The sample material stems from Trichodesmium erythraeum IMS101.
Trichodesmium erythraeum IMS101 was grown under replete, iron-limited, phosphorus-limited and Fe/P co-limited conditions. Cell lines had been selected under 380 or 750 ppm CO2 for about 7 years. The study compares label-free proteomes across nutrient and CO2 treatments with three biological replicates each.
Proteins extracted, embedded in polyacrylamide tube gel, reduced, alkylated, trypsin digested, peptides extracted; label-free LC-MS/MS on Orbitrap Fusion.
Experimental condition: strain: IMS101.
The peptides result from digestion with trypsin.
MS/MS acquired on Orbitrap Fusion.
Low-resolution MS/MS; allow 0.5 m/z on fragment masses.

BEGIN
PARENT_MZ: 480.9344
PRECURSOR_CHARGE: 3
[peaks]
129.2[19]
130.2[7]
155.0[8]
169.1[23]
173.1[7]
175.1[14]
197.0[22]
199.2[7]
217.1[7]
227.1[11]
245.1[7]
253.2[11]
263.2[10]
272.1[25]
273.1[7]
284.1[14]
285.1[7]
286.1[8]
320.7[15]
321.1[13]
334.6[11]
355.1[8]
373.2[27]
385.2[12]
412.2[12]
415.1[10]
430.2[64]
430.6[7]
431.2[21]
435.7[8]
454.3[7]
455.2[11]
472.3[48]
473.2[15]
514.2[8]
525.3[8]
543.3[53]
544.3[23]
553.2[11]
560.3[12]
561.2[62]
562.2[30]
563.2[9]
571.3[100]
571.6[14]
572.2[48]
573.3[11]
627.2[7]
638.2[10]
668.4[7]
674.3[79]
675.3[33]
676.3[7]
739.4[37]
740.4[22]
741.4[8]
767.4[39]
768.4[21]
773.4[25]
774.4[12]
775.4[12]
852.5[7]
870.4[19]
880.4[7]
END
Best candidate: LRDSVPVLMGPEK
Confidence: 0.99
Elemental formula: C63H109N17O19S | Theoretical neutral mass: 1439.7806 Da | Matched intensity: 58% | Protein match: NAD(P)H-quinone oxidoreductase chain 4 1 (ndhD1, Q118H6) | Position in protein: 498-510 | Taxon: Trichodesmium erythraeum | Observed mass: 1439.781 Da
Fragment matches:
b5^2+ 286.1
b6^2+ 334.6
y3-H2O 355.1
y3 373.2
b3 385.2
y4-H2O 412.2
y4 430.2
y8^2+ 435.7
b4-H2O 454.3
b4-NH3 455.2
b4 472.3
b4 isotope 473.2
y5-H2O or a5 543.3
y5 561.2
y5 isotope 562.2
b5 571.3
b6 668.4
y6 674.3
y6 isotope 675.3
b7 767.4
b7 isotope 768.4
y7 773.4
y7 isotope 774.4
y8 870.4
b8 880.4